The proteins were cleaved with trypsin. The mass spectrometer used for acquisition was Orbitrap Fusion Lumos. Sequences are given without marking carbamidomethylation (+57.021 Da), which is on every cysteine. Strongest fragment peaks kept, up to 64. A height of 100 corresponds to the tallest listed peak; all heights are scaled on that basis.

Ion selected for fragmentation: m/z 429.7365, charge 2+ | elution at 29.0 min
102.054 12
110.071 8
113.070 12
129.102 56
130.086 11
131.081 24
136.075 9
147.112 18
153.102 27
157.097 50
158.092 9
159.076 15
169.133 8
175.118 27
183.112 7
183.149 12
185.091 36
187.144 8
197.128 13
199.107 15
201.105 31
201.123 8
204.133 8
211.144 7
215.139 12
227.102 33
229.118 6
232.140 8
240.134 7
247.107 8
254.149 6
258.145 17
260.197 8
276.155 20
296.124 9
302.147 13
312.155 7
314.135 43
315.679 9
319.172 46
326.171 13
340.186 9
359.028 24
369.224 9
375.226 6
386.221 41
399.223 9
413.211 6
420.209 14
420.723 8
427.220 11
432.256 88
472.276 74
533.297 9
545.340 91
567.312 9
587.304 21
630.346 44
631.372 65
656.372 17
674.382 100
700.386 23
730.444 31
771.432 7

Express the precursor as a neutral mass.
That works out to 857.458 Da: (m/z − 1.00728) × 2.

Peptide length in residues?
It contains 8 residues.

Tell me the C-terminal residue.
Arginine (R).

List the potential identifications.
- SPEIISGR: 0.99

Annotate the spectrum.
- y6, 674.382
- y5, 545.340
- y4, 432.256
- a2, 157.097
- y3, 319.172
- b3, 314.135
- y7++, 386.221
- b2, 185.091
- internal-PE, 227.102
- y1, 175.118
- y6-H2O, 656.372
- internal-ISG, 258.145
- internal-PE-CO, 199.107
- y3-NH3, 302.147
- Imm-E, 102.054
- b4, 427.220
- internal-PEI, 340.186
- a4, 399.223
- b3-H2O, 296.124
- y1-NH3, 158.092
- y2, 232.140
- internal-IS, 201.123
- internal-IS-H2O, 183.112
- y7, 771.432
- internal-ISG-H2O, 240.134
Further peaks fit a co-eluting peptide: GTLDPVEK (2+), giving y1 147.112, b2 159.076, y2 276.155, y3 375.226, y4 472.276, y5 587.304, y6 700.386